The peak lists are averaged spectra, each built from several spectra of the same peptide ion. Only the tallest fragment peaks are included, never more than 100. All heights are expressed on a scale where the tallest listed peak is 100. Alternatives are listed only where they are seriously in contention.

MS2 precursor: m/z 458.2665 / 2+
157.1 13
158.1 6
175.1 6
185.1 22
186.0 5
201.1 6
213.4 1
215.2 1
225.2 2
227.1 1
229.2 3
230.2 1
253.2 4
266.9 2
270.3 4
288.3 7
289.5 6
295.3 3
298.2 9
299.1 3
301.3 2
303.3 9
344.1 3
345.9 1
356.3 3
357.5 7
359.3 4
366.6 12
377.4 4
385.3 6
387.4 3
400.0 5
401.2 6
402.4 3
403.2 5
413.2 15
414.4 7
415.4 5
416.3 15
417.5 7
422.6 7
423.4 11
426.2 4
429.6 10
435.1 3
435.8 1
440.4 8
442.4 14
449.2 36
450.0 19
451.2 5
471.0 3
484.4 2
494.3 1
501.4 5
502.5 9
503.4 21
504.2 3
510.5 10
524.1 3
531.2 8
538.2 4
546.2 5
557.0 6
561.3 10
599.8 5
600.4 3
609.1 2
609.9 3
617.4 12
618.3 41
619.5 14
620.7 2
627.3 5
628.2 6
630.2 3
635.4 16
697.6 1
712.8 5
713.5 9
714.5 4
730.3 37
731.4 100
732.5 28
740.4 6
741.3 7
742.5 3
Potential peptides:
- ALLDSGALR (confidence 0.99)
Modifications: none
Theoretical neutral mass: 914.5185 Da
Protein: 2,3,4,5-tetrahydropyridine-2,6-dicarboxylate N-succinyltransferase (dapD, P0A9D8)
Location: 36-44
Species: Escherichia coli
Peaks accounted for: a2 or y1-H2O = 157.1, y1 = 175.1, b2 = 185.1, y2 = 288.3, b3 = 298.2, y3 = 359.3, b4 = 413.2, y4 = 416.3, parent-H2O 2+ = 449.2, y5 = 503.4, y5 M+1 = 504.2, y6 = 618.3, y7 = 731.4, y7 M+1 = 732.5

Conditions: Sample organism: Escherichia coli. Fragmentation = CID. Low-resolution MS/MS; allow 0.5 m/z on fragment masses.